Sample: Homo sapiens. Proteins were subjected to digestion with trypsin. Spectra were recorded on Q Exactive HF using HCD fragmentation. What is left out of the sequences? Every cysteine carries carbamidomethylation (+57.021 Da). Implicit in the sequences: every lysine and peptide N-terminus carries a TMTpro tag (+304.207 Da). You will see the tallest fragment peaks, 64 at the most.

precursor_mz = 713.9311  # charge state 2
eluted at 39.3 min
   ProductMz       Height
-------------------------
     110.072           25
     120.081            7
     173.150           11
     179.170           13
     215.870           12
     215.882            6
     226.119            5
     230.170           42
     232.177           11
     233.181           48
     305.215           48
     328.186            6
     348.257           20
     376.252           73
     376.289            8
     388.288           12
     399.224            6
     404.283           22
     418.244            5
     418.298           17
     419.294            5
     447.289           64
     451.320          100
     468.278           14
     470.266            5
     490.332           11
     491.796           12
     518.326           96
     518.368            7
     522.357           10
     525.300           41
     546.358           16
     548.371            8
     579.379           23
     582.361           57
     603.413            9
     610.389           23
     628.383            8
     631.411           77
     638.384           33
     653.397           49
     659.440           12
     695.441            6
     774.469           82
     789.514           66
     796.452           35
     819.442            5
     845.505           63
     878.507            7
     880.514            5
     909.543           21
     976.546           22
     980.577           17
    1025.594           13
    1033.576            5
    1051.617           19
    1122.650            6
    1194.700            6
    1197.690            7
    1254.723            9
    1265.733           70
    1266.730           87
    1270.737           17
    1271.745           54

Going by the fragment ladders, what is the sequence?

Precursor neutral mass is 1425.848 Da (m/z 713.9311, charge state 2+).

The y-ion series, read from the C-terminus, with a start of 19.018 (water plus a proton):
y1 451.320: +432.302 = K(+304.21)
y2 582.361: +131.041 = M
y3 653.397: +71.036 = A
y4 796.452: +143.055 = E(+14.02)
y5 909.543: +113.091 = L/I
y6 980.577: +71.034 = A
y7 1051.617: +71.040 = A
From the final y ion to the whole peptide (MH+): 375.24 = A with the terminal +304.21

Starting from a proton (1.007), the b series reads from the N-terminus:
b1 376.252: +375.245 = A with the terminal +304.21
b2 447.289: +71.037 = A
b3 518.326: +71.037 = A
b4 631.411: +113.085 = L/I
b5 774.469: +143.058 = E(+14.02)
b6 845.505: +71.036 = A
b7 976.546: +131.041 = M
Gap between the last b ion and the whole peptide (MH+, less water): 432.30 = K(+304.21)

Assigned peptide AAALE(+14.02)AMK, theoretical mass 1425.851 Da. The steps do not tell L from I, so the letters chosen there are not shown by the ladders.

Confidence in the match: very likely, 90%
Peak labels: 305.22 tag ion | 328.19 int ALE(+14.02) | 348.26 a1 | 376.25 b1 | 399.22 int AALE(+14.02) | 419.29 a2 | 447.29 b2 | 451.32 y1 | 490.33 a3 | 518.33 b3 | 582.36 y2 | 603.41 a4 | 631.41 b4 | 653.40 y3 | 774.47 b5 | 796.45 y4 | 845.51 b6 | 909.54 y5 | 976.55 b7 | 980.58 y6 | 1051.62 y7